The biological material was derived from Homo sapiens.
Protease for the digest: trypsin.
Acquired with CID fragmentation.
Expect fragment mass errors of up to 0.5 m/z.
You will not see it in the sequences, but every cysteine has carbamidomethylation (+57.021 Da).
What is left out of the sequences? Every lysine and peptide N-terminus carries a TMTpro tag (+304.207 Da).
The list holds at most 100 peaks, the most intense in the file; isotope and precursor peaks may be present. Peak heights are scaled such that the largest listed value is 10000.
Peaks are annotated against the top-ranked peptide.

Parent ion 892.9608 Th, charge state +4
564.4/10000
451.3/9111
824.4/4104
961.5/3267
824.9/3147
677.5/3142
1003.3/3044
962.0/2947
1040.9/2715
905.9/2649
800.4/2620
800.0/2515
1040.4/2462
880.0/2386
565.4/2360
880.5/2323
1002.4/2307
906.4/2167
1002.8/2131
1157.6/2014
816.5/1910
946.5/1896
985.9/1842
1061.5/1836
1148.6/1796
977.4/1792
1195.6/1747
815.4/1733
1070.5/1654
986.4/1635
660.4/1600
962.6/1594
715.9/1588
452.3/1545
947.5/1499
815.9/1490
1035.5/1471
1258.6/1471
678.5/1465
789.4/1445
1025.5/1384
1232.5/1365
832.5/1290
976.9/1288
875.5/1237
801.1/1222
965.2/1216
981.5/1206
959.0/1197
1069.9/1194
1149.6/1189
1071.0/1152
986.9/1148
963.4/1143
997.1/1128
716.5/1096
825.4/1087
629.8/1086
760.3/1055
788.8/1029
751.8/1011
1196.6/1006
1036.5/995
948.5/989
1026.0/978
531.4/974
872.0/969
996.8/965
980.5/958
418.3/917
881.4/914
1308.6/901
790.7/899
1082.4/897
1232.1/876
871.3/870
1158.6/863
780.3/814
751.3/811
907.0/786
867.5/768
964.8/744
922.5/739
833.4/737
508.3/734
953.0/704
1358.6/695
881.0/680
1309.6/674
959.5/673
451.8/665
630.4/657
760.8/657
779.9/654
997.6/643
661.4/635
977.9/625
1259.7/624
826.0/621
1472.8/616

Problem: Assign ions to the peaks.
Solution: 564.4 y(2); 451.3 y(1); 824.4 b(15) 2+; 961.5 y(14) 2+; 677.5 y(3); 905.9 b(16) 2+; 800.0 y(12) 2+; 880.0 y(13) 2+; 565.4 y(2) iso1; 1157.6 b(9); 946.5 b(7); 985.9 b(17) 2+; 660.4 b(3); 715.9 y(10) 2+; 1258.6 b(10); 678.5 y(3) iso1; 832.5 b(5); 1069.9 b(19) 2+; 997.1 y(15) 2+; 788.8 b(14) 2+; 531.4 b(2); 418.3 b(1); 790.7 y(4); 1232.1 b(22) 2+; 1158.6 b(9) iso1; 833.4 b(5) iso1; 779.9 b(14)-H2O 2+; 661.4 b(3) iso1; 1259.7 b(10) iso1

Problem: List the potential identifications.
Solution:
  LLEGDGGPNTGGM(+15.99)GAYCPAPQVSNDLLLK (secure)

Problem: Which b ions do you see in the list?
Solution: b1, b2, b3, b5, b7, b9, b10, b14, b15, b16, b17, b19 and b22.